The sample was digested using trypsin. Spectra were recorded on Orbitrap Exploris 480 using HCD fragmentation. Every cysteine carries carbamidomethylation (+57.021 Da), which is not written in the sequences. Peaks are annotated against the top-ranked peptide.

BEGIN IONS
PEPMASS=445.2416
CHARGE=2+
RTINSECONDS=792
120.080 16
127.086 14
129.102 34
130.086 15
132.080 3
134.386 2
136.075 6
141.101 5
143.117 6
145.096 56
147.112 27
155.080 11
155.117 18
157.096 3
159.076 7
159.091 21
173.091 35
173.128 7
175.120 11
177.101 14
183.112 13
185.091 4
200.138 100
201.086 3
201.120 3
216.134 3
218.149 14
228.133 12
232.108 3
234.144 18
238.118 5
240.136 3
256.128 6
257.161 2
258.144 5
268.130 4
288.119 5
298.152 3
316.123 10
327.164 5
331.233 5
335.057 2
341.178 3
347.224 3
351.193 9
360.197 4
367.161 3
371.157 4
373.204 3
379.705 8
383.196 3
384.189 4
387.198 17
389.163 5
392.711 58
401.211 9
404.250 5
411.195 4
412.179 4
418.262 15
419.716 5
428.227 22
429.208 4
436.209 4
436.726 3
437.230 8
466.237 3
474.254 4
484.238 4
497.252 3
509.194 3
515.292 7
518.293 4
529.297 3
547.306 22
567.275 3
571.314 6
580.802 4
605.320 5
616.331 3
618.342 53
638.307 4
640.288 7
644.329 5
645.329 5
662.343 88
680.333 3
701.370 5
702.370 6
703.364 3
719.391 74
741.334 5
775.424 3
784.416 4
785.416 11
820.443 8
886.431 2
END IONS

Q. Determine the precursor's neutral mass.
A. That works out to 888.469 Da: (m/z − 1.00728) × 2.

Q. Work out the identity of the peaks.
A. 129.102 -> y1-H2O, 130.086 -> y1-NH3, 147.112 -> y1, 200.138 -> a2, 216.134 -> y2-H2O, 228.133 -> b2, 234.144 -> y2, 257.161 -> a3, 258.144 -> internal IGS, 268.130 -> b3-NH3, 316.123 -> internal GSNG, 347.224 -> y3, 379.705 -> y8-NH3 2+, 404.250 -> y4, 436.726 -> precursor-NH3 2+, 518.293 -> y5, 605.320 -> y6, 644.329 -> y7-H2O, 662.343 -> y7, 775.424 -> y8

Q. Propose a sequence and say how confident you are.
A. NIGSNGISK
Confidence in the match: 0.99
Alternative assignments: none found

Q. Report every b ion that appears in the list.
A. b2.

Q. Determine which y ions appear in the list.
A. y1, y2, y3, y4, y5, y6, y7 and y8.